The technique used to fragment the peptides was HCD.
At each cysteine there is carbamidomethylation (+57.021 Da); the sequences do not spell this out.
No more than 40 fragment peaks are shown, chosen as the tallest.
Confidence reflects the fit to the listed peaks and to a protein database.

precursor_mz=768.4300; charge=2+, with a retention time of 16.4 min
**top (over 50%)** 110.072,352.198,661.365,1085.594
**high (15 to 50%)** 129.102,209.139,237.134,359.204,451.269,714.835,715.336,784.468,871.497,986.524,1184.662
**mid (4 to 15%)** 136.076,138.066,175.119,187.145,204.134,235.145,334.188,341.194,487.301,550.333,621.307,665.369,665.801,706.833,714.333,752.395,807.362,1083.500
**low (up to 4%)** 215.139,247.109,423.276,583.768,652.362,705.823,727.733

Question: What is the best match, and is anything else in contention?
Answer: TLHVVDSPTVKPSR (very high)

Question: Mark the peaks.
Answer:
352.198  b3
1085.594  y10
661.365  y12²⁺
110.072  immonium H
986.524  y9
1184.662  y11
871.497  y8
451.269  b4
237.134  HV internal
784.468  y7
209.139  HV-CO internal
359.204  y3
550.333  b5
487.301  y4
334.188  b3-H2O
665.369  b6
187.145  a2
175.119  y1
341.194  y3-H2O
752.395  b7
215.139  b2
652.362  y12-H2O²⁺